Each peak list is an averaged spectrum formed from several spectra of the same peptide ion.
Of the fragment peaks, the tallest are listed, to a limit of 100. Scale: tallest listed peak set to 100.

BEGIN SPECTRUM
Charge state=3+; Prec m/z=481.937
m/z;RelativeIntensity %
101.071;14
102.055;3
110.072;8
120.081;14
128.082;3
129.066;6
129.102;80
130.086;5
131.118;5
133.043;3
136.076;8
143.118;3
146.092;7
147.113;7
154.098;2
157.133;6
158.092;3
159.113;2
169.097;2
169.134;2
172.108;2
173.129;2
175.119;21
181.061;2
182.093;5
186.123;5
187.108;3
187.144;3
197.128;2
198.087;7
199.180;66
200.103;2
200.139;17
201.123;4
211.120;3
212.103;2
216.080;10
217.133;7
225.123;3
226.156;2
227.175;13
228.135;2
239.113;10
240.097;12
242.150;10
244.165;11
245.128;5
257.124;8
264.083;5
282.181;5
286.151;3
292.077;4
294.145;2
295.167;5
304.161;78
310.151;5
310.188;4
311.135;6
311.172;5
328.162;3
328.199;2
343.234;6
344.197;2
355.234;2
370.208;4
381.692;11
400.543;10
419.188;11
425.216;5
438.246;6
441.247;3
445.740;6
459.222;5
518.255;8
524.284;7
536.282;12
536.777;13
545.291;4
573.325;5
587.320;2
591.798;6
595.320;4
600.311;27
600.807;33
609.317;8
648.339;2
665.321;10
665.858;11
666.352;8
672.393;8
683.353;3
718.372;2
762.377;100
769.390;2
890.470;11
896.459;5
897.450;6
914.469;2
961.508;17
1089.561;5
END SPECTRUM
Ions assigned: 101.071 is immonium Q, 102.055 is immonium E, 120.081 is immonium F, 158.092 is y1-NH3+, 172.108 is internal-QA-CO, 175.119 is y1+, 199.180 is a2+, 200.103 is internal-QA, 200.139 is internal-AK, 217.133 is internal-PF-CO, 226.156 is internal-KP, 227.175 is b2+, 242.150 is internal-LQ, 245.128 is internal-PF, 257.124 is internal-QQ, 286.151 is y2-H2O+, 304.161 is y2+, 328.162 is internal-QQA, 328.199 is internal-QAK, 344.197 is internal-PFV, 355.234 is b3+, 370.208 is internal-LQQ, 381.692 is y6++, 419.188 is y3+, 441.247 is internal-LQQA, 445.740 is y7++, 459.222 is internal-PFVD, 518.255 is y4+, 536.282 is y9-H2O++, 536.777 is y9-NH3++, 545.291 is y9++, 600.311 is y10-H2O++, 600.807 is y10-NH3++, 609.317 is y10++, 665.321 is y5+, 665.858 is y11++, 666.352 is y11++ isotope, 762.377 is y6+, 890.470 is y7+, 961.508 is y8+, 1089.561 is y9+
Best match: LLQQAKPFVDER, almost certain
Mods: none
Formula: C65H106N18O19
Theoretical neutral mass: 1442.7882 Da
Source protein: Glutamate synthase [NADPH] large chain (gltB, P09831)
Position in protein: 1217-1228
Order not fixed by the main ion series: none

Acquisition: Species: Escherichia coli. For these spectra the fragmentation method was HCD.